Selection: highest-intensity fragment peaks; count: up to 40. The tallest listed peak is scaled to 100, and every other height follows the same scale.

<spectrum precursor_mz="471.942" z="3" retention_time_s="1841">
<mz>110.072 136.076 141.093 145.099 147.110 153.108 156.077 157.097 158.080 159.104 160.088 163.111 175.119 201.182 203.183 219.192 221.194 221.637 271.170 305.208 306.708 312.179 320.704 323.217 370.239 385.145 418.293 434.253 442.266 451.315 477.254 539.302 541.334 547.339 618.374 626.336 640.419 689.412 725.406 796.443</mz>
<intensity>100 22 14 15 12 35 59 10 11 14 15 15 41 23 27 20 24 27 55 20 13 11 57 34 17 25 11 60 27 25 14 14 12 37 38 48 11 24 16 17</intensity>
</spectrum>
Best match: (+304.21)-EIAAVSNIHR 0.99
Bonds covered: 8 of 9
Protein's organism: Penaeus vannamei
Neutral mass: 1412.804 Da
Residues whose order the peaks leave open: N7-I8
Annotated peaks: imm H at 110.072, y1 at 175.119, y2 at 312.179, b1 at 434.253, y4 at 539.302, b2 at 547.339, b3 at 618.374, y5 at 626.336, b4 at 689.412, y6 at 725.406, y7 at 796.443

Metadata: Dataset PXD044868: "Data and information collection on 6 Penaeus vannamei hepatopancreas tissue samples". The sample material stems from Penaeus vannamei. Shrimp (Penaeus vannamei) were injected with dsRNA against interferon regulatory factor (PvIRF) or control EGFP dsRNA, then infected with white spot syndrome virus 12 h later. Hepatopancreas was collected 12 h after infection, pooled into three subgroups per group, and profiled by iTRAQ quantitative proteomics. Sample details: material: hepatopancreas; treatment: white spot syndrome virus infection; time: 12 h post infection. The enzyme used for digestion was trypsin. For these measurements the instrument was Q Exactive HF.